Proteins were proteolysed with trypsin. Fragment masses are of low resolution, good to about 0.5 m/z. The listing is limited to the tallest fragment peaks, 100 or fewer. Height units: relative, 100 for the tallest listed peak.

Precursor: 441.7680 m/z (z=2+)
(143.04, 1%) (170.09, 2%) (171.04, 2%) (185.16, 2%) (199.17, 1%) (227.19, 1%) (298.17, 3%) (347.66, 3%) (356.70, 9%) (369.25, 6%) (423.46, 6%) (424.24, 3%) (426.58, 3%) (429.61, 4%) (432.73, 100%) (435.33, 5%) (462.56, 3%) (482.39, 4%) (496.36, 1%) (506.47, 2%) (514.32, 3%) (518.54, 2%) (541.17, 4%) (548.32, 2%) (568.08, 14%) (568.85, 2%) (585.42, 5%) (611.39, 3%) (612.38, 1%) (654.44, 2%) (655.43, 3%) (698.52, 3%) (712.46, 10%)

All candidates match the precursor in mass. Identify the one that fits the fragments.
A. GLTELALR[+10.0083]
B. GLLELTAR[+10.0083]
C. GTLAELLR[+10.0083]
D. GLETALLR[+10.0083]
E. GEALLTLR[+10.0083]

The answer is A. The b and y ion matches total 11 for A, 5 for B, 5 for C, 8 for D and 4 for E.

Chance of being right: 99%
Ions assigned: 185.16 -> y1, 298.17 -> y2, 356.70 -> y6++, 369.25 -> y3, 432.73 -> p-H2O++, 482.39 -> y4, 514.32 -> b5, 585.42 -> b6, 611.39 -> y5, 612.38 -> y5 iso1, 698.52 -> b7, 712.46 -> y6